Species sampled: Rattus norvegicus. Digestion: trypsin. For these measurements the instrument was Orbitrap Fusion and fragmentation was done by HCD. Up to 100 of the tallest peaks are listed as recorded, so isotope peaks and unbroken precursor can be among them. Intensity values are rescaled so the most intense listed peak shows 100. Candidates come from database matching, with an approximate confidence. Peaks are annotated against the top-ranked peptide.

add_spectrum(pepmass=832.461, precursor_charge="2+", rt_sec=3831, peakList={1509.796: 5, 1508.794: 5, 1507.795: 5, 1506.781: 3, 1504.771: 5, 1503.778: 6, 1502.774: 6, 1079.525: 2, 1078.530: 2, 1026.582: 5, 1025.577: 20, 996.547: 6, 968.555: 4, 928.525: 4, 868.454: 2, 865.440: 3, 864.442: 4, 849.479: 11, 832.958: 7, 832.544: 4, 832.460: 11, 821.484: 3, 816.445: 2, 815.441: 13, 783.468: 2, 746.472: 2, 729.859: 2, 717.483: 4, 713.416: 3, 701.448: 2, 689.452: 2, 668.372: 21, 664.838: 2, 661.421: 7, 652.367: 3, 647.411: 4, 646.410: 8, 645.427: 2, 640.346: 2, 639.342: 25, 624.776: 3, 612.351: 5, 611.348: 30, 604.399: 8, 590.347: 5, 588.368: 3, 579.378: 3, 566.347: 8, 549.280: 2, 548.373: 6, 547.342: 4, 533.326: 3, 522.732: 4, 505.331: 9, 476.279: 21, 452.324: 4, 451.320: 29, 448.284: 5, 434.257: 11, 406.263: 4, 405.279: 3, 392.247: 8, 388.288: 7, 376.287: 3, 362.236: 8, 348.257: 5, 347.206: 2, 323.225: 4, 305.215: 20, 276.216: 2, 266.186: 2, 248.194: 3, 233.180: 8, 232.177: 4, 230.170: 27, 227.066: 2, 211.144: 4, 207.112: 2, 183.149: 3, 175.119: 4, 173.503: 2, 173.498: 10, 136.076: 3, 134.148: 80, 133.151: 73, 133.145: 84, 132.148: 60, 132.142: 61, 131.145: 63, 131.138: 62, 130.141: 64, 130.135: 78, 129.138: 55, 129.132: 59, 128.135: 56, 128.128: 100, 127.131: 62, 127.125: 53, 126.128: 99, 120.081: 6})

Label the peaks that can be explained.
F immonium 120.081, reporter ion 126.128, reporter ion 127.125, reporter ion 127.131, reporter ion 128.128, reporter ion 128.135, reporter ion 129.132, reporter ion 129.138, reporter ion 130.135, reporter ion 130.141, reporter ion 131.138, reporter ion 131.145, reporter ion 132.142, reporter ion 132.148, reporter ion 133.145, reporter ion 133.151, reporter ion 134.148, Y immonium 136.076, cleaved tag 305.215, b1 362.236, a2 448.284, y1 451.320, y1 iso1 452.324, b2 476.279, y2 611.348, y2 iso1 612.351, b3 639.342, b3 iso1 640.346, y3 668.372, y4 815.441, y4 iso1 816.445, a5 821.484, precursor++ 832.460, precursor++ iso1 832.958, b5 849.479, y5 928.525, a6 968.555, b6 996.547, y6 1025.577, y6 iso1 1026.582

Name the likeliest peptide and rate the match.
#1 [TMTpro]-GNYPLFGC[Carbamidomethyl]K[TMTpro]	confident

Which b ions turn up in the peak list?
b1, b2, b3, b5 and b6.

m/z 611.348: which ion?
The peak at m/z 611.348 belongs to y2, i.e. the last 2 residues (CK), charge 1+.